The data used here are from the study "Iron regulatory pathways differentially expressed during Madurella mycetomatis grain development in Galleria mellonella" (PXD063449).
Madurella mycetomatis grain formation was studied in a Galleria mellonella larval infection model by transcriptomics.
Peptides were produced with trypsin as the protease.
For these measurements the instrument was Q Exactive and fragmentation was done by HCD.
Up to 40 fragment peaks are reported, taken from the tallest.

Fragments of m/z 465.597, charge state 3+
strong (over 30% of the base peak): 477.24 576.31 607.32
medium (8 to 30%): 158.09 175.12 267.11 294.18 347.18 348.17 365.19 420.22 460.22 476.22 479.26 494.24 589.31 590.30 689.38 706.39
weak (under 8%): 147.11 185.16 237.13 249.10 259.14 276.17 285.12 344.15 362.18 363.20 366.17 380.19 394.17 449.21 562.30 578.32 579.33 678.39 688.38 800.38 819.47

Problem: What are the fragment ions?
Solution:
y1-NH3	158.09
y1	175.12
VH internal	237.13
HE-H2O internal	249.10
y2-NH3	259.14
HE internal	267.11
y2	276.17
b3-H2O	347.18
b3-NH3	348.17
HEI-H2O internal	362.18
y3	363.20
b3	365.19
VHE internal	366.17
HEI internal	380.19
y4	420.22
y5-NH3	460.22
b4-H2O	476.22
y5	477.24
VHEI internal	479.26
b4	494.24
y6	576.31
a5	579.33
b5-H2O	589.31
b5-NH3	590.30
b5	607.32
a6	678.39
b6-H2O	688.38
b6	706.39
b7	819.47

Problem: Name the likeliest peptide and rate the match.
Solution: {"QVHEIVLVGGSTR": "secure"}